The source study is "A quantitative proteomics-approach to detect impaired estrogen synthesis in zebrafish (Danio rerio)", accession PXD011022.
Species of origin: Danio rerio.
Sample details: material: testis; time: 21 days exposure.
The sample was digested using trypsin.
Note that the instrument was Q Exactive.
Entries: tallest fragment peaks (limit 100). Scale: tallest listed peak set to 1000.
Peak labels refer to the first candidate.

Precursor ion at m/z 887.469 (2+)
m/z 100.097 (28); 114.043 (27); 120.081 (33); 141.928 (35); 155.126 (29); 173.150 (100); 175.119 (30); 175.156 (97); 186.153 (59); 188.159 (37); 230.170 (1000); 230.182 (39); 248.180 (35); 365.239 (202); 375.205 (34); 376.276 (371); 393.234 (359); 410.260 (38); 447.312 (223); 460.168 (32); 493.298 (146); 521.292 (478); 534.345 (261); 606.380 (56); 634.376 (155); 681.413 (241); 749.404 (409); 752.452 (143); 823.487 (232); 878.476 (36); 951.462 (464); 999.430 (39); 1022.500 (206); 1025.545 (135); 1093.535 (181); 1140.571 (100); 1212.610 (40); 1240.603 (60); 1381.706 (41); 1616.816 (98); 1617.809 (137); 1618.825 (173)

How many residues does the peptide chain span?
The peptide is 12 residues long.

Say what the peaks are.
y1 +K(+229.16) = 376.276; y2 +A = 447.312; y3 +S = 534.345; y4 +F = 681.413; y5 +A = 752.452; y6 +A = 823.487; y8 +SD = 1025.545; y9 +D = 1140.571; y11 +QI = 1381.706; b1 +(+229.16)-Y = 393.234; b2 +Q = 521.292; b3 +I = 634.376; b4 +D = 749.404; b6 +SD = 951.462; b7 +A = 1022.500; b8 +A = 1093.535; b9 +F = 1240.603; a1 = 365.239; a2 = 493.298; a3 = 606.380; a9 = 1212.610; p-H2O^2+ = 878.476; Imm-F = 120.081; whole tag = 230.170

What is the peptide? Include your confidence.
(+229.16)-YQIDSDAAFSAK(+229.16) (confidence 0.99)

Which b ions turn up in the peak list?
b1, b2, b3, b4, b6, b7, b8 and b9.

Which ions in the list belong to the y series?
y1, y2, y3, y4, y5, y6, y8, y9 and y11.

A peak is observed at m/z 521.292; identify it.
m/z: 521.292 | Ion: b2 | Description: the first 2 residues (YQ), charge 1+